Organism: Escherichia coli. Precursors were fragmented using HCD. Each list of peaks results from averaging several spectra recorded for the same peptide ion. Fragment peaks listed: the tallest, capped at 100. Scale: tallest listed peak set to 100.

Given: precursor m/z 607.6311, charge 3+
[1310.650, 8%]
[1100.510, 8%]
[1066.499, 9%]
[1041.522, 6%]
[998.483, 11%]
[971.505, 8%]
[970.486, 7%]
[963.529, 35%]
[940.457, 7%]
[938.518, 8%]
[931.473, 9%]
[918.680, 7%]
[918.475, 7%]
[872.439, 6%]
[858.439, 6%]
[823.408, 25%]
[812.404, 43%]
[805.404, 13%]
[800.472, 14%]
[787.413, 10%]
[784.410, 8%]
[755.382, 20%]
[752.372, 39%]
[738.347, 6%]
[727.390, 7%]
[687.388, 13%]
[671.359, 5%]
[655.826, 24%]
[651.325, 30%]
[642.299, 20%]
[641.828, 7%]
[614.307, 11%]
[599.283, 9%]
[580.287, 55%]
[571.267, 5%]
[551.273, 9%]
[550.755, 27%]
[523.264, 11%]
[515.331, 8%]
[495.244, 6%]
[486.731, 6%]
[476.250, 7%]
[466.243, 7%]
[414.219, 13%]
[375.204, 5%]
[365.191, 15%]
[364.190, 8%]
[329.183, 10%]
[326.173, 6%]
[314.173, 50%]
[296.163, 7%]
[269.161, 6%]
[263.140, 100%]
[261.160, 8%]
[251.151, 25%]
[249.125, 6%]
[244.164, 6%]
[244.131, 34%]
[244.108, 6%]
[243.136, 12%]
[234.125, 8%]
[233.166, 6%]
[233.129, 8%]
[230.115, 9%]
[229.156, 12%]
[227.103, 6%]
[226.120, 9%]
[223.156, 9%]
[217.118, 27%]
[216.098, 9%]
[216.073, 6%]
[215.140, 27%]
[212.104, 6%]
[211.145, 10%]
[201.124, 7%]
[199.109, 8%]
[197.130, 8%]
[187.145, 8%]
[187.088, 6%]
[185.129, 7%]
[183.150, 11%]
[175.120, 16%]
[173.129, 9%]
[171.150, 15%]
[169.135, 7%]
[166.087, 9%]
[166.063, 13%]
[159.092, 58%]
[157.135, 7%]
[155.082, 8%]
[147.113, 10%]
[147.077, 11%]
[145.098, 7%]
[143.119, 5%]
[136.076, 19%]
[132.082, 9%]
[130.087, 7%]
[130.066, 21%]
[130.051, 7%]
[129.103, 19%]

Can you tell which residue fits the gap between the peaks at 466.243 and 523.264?
The gap amounts to 57.021; the matching residue is glycine (G) at residue mass 57.021.

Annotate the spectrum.
y1 (175.120) | y4 (466.243) | y5 (523.264) | y6 (580.287) | y7 (651.325) | y8 (752.372) | y9 (823.408) | b6 (642.299) | b7 (755.382) | b8 (812.404) | b9 (998.483) | y9-H2O (805.404) | a6 (614.307) | a7 (727.390) | a8 (784.410) | a9 (970.486) | internal TAG-H2O (212.104) | internal ATA-H2O (226.120) | internal TAG (230.115) | internal ATA (244.131) | imm W (159.092) | a9 iso1 (971.505)

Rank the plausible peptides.
DRQGNALGWATAGGSGFR
Confidence: 99%

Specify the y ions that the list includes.
y1, y4, y5, y6, y7, y8 and y9.

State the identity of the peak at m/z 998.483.
Peak at m/z 998.483, assigned b9: the first 9 residues (DRQGNALGW), charge 1+.

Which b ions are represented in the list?
b6, b7, b8 and b9.